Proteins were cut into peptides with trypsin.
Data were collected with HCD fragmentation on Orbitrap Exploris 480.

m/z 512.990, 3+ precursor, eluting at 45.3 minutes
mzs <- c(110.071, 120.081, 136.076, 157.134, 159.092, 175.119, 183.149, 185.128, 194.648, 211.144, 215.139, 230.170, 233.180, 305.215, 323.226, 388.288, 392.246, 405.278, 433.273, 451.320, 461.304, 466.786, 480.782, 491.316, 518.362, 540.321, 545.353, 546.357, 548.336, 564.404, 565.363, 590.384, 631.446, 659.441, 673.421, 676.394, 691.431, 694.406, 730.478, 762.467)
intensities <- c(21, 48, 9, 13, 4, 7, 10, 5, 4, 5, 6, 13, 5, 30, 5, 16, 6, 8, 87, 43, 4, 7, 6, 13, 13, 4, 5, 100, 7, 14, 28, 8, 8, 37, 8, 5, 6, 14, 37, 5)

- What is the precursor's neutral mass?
  1535.948 Da, the result of (m/z minus 1.00728) times 3.

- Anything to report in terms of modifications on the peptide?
  Yes. Modification(s): a TMTpro tag on the N-terminus and a TMTpro tag on K8.

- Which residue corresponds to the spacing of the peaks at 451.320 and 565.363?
  The gap comes to 114.043. The residue that fits is asparagine (N), residue mass 114.043.

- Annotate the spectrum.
  157.134 → int IA-28
185.128 → int IA
305.215 → cleaved tag
405.278 → a1
433.273 → b1
451.320 → y1
518.362 → a2
546.357 → b2
548.336 → y2-17
565.363 → y2
631.446 → a3
659.441 → b3
676.394 → y3-18
694.406 → y3
730.478 → b4

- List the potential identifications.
  [TMTpro]-QLIALENK[TMTpro]
Confidence: high, 99%